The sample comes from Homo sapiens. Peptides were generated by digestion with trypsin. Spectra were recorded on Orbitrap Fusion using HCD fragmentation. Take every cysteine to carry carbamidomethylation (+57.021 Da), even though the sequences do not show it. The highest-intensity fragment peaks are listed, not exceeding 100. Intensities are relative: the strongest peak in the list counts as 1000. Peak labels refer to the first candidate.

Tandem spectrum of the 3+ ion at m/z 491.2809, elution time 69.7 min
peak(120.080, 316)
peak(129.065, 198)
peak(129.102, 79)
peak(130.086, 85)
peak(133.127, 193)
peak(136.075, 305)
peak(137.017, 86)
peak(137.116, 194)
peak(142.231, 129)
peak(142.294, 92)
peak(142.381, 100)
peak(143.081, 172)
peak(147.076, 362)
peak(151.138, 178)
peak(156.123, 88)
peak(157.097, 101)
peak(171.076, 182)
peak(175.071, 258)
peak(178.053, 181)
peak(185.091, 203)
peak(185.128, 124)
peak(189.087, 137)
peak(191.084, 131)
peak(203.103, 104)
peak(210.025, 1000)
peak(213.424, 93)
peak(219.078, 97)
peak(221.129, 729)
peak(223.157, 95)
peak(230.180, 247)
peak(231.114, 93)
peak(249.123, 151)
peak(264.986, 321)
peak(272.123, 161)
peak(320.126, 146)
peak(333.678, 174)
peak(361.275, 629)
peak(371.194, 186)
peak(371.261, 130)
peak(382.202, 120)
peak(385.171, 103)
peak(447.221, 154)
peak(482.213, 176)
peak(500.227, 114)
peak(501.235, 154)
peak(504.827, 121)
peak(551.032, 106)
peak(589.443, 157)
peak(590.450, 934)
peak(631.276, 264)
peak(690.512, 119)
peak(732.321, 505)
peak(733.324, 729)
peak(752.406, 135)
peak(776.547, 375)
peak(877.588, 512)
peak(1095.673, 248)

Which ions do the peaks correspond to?
151.138 y1, 361.275 y3, 590.450 y5, 776.547 y7, 877.588 y8, 504.827 y9^2+, 1095.673 y10, 175.071 b2, 133.127 y1-18, 147.076 a2, 320.126 internal TSM

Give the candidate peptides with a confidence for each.
SSTTSMTSVPK(+4)PLK(+4)
Confidence: 0.99

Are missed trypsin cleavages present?
No site was missed.

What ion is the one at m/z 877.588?
m/z 877.588 is y8: the last 8 residues (TSVPKPLK), charge 1+.

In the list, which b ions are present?
b2.